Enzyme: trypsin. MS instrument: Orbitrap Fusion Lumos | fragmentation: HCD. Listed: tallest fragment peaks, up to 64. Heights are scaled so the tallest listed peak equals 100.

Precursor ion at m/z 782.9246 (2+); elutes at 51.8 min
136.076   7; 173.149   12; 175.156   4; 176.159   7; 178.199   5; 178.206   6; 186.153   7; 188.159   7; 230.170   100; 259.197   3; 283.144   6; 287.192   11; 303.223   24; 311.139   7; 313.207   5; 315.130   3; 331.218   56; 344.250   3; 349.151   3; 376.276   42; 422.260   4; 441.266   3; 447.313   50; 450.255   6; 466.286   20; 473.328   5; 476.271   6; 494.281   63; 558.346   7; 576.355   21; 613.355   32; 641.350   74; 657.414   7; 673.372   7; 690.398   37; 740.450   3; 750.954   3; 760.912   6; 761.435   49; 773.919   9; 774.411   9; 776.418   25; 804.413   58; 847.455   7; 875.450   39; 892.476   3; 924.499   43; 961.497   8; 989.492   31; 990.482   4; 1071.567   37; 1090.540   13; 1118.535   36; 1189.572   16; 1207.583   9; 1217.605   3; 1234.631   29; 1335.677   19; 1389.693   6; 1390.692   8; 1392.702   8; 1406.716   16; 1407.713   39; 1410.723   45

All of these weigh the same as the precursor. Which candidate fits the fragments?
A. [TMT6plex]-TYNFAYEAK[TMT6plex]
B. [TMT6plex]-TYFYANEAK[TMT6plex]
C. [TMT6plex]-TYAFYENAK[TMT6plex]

Answer: B ([TMT6plex]-TYFYANEAK[TMT6plex]).

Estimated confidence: 99%
What each peak is:
imm(Y) 136.08
tag ion 230.17
int(YF-CO) 283.14
a1 303.22
int(YF) 311.14
int(ANE) 315.13
b1 331.22
int(YAN) 349.15
y1 376.28
y2 447.31
a2 466.29
b2-H2O 476.27
b2 494.28
y3-H2O 558.35
y3 576.36
a3 613.36
b3 641.35
y4-NH3 673.37
y4 690.40
y5 761.44
parent-H2O++ 773.92
parent-NH3++ 774.41
a4 776.42
b4 804.41
a5 847.46
b5 875.45
y6 924.50
a6 961.50
b6 989.49
y7 1071.57
a7 1090.54
b7 1118.54
b8 1189.57
y8-NH3 1217.61
y8 1234.63